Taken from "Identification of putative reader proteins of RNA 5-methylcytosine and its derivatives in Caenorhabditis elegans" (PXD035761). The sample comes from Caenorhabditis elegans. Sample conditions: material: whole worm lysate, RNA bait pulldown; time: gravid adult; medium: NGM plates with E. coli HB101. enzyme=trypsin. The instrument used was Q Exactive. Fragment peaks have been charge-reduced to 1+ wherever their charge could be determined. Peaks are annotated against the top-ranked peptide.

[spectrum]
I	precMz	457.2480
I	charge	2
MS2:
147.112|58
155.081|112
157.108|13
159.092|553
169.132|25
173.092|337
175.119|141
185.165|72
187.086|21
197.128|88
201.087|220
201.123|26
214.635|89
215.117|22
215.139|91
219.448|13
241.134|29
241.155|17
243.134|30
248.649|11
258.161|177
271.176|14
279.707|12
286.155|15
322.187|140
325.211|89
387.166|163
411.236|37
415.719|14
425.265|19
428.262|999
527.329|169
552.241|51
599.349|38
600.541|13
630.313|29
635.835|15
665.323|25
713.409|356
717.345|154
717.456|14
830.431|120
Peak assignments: y1-H2O 157.108; imm(W) 159.092; internal-VP-CO 169.132; a2 173.092; y1 175.119; internal-VP 197.128; b2 201.087; y4++ 214.635; y2-NH3 215.117; internal-WV-CO 258.161; internal-WV 286.155; b3 387.166; y4-NH3 411.236; y4 428.262; y5 527.329; y6 713.409
Call: AEWVPVGR
Confidence: 95%
Chemical formula: C42H64N12O11; Theoretical neutral mass: 912.4818 Da; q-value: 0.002; Taxon: Caenorhabditis elegans; Residues whose order the peaks leave open: A1-E2, P5-G7